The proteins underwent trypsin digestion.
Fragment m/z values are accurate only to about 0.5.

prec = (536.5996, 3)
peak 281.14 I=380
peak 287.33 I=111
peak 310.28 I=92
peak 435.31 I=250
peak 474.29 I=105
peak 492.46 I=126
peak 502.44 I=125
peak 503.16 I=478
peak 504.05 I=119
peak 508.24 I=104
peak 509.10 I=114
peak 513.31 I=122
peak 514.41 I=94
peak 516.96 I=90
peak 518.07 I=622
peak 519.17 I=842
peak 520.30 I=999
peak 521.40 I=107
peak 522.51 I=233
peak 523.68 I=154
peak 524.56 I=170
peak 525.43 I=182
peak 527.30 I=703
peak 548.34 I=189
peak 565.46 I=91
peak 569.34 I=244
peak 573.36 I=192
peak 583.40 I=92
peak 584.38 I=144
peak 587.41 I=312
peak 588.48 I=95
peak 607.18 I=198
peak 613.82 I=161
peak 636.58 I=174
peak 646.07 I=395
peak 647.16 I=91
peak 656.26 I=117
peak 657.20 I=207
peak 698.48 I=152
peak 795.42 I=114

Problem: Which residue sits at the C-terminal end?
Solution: That is arginine (R).

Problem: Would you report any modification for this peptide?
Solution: Yes. On the peptide: oxidation on M7.

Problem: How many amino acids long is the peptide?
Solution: Residue count: 14.

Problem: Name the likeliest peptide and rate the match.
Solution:
  VLDLQPM(ox)GMDGFLR, 85%
  VLDLQPMGM(ox)DGFLR, 15%
Positional isomers that this scan does not fully resolve.

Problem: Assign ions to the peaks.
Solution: 310.28 (b3-H2O) | 435.31 (y3) | 474.29 (y4-H2O) | 492.46 (y4 or b9-H2O++) | 520.30 (y9++) | 569.34 (b5) | 584.38 (y10++) | 587.41 (b11++) | 607.18 (y5) | 698.48 (y12++) | 795.42 (y7)

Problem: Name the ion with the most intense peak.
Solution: m/z 520.30 is labelled y9++, which refers to the last 9 residues (PMGMDGFLR), charge 2+.

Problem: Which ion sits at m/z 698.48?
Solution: Identity of m/z 698.48: y12++ - the last 12 residues (DLQPMGMDGFLR), charge 2+.